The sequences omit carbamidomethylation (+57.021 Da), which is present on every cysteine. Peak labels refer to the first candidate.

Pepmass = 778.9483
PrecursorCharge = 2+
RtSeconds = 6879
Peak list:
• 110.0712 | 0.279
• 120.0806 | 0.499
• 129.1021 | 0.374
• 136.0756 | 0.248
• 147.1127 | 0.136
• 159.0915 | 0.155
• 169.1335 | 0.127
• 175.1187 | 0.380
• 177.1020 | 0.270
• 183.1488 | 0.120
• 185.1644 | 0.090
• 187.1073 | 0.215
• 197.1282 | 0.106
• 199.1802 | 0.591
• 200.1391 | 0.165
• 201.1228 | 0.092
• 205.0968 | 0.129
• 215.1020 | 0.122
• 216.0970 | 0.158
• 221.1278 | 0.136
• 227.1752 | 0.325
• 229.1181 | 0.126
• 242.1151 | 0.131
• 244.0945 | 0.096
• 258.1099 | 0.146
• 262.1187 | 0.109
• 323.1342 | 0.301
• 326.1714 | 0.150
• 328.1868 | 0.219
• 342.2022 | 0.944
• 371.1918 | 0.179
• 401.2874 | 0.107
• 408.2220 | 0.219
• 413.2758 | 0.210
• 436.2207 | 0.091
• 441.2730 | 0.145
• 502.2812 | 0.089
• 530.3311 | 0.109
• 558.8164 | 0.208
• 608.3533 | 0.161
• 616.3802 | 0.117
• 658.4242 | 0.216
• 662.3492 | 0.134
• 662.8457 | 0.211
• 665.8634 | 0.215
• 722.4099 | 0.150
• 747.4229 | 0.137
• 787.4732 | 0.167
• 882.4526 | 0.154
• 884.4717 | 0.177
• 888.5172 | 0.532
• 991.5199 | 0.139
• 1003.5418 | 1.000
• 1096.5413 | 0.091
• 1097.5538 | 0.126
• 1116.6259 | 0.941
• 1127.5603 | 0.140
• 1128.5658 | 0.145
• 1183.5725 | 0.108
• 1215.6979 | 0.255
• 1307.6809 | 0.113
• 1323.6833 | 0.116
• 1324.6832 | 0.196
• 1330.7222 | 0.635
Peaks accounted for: 175.1187 y1 +R, 401.2874 y3 +LL, 530.3311 y4 +E, 658.4242 y5 +K, 787.4732 y6 +E, 888.5172 y7 +T, 1003.5418 y8 +D, 502.2812 y8++, 1116.6259 y9 +L, 558.8164 y9++, 1215.6979 y10 +V, 608.3533 y10++, 1330.7222 y11 +D, 665.8634 y11++, 722.4099 y12++ +L, 227.1752 b2 +LL, 342.2022 b3 +D, 441.2730 b4 +V, 199.1802 a2, 413.2758 a4, 187.1073 int. DV-CO, 201.1228 int. LD-CO, 215.1020 int. DV, 229.1181 int. LD, 328.1868 int. LDV
Candidate: LLDVLDTEKELLR
Est. probability: 99%
Modified residues: none; Elemental formula: C69H121N17O23; Share of listed intensity explained: 56%; Bond coverage: 11 of 12; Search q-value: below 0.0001; Organism: Mus musculus; Observed mass: 1555.882 Da
Likely co-fragmented peptide: QPNIISQLDPVNEHMLNTIR, charge 3, m/z 778.07; its peaks: 616.3802 y5, 747.4229 y6, 884.4717 y7, 1127.5603 y9, 1323.6833 y11

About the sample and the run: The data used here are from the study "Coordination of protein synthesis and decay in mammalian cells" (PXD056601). The origin of the sample is Mus musculus. The protease here was trypsin. The mass spectrometer used was Orbitrap Exploris 480, with HCD as the fragmentation method.